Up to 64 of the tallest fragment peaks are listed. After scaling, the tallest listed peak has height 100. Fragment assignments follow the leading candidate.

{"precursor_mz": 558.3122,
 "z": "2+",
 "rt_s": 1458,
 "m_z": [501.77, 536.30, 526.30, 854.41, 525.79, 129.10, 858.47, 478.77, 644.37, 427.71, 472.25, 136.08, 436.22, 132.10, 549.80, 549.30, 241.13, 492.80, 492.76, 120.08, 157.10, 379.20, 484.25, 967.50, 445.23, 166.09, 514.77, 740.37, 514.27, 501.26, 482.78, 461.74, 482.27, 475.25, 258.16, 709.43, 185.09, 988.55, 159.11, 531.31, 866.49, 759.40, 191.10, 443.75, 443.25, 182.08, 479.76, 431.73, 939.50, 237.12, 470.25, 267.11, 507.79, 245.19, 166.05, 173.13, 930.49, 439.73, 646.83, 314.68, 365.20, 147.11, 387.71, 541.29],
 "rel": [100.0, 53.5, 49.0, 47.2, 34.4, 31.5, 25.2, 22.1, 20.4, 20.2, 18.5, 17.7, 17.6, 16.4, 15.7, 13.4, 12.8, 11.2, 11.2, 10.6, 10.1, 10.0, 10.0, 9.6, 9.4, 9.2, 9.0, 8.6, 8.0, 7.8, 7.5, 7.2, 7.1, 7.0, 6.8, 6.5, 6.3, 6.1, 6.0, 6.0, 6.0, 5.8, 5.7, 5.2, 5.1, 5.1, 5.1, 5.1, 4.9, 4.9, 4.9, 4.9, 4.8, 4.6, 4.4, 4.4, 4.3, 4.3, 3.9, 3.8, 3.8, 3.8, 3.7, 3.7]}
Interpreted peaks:
mz,ion
132.10,y_1
245.19,y_2
644.37,y_5
759.40,y_6
858.47,y_7
507.79,y_8²⁺
258.16,b_2
472.25,b_4
314.68,b_5²⁺
379.20,b_6²⁺
436.22,b_7²⁺
492.76,b_8²⁺
241.13,b_2-NH3
740.37,b_6-NH3
854.41,b_7-NH3
427.71,b_7-NH3²⁺
967.50,b_8-NH3
484.25,b_8-NH3²⁺
549.30,precursor-H2O²⁺
549.80,precursor-NH3²⁺
Possible identities: {"TRVDRENIL": "99%"}
Calculated mass: 1114.6095 Da
Precursor error: +0.3 ppm
Intensity explained: 34%
Bonds covered: 8 of 8
From protein: UPF0415 protein C7orf25 (C7orf25, Q9BPX7)
Position in protein: 223-231
Precursor neutral mass: 1114.610 Da
Residues the ladder does not order: none

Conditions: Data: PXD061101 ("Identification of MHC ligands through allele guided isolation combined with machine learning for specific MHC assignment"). Species: Homo sapiens. The study tests how the acetonitrile concentration used to elute MHC class I ligands from C18 cartridges changes which ligands are recovered, including modified peptides and allele-specific ligands. Immunoprecipitated MHC eluates from one cell line lysate were split and eluted with 5%, 20%, 35%, 50% acetonitrile or a sequential mix. The data also support a new MHC class I ligand prediction algorithm. Conditions of this sample: strain: LP-1; material: cell line MHC class I immunopeptides; extract: 35% acetonitrile C18 elution. The samples were not digested with a protease. Acquisition details: instrument Q Exactive, fragmentation HCD.